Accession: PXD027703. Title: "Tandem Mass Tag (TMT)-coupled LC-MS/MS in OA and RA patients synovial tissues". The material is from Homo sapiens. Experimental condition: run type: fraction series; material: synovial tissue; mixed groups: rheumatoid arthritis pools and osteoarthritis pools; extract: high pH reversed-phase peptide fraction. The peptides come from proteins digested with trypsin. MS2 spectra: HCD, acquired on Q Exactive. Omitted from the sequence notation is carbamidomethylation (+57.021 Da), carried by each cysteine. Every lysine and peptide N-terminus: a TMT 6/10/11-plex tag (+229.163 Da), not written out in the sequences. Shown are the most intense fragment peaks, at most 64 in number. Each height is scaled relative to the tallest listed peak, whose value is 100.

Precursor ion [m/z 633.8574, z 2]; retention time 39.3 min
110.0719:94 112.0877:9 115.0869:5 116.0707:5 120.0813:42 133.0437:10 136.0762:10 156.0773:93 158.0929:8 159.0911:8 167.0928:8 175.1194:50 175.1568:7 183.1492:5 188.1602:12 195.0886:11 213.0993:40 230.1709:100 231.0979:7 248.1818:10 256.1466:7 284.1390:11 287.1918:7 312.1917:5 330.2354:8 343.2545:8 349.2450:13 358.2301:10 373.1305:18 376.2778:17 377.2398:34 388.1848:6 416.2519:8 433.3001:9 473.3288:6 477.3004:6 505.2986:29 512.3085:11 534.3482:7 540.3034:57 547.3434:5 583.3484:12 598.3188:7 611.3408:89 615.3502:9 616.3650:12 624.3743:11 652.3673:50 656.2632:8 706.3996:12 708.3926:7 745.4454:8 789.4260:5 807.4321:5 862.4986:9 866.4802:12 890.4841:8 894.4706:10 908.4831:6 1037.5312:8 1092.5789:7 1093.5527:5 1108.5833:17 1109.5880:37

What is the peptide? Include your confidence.
- GAFFPLTER (prob. 99%)

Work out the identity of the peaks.
112.0877 R-NH3 immonium, 120.0813 F immonium, 158.0929 y1-NH3+, 175.1194 y1+, 230.1709 whole tag, 287.1918 b1+, 312.1917 internal PLT, 330.2354 a2+, 358.2301 b2+, 388.1848 y3-NH3+, 477.3004 a3+, 505.2986 b3+, 598.3188 y5-NH3+, 615.3502 y5+, 624.3743 a4+, 652.3673 b4+, 862.4986 b6+

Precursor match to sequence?
The calculated value is m/z 633.8558, and the resulting error is +2.5 ppm.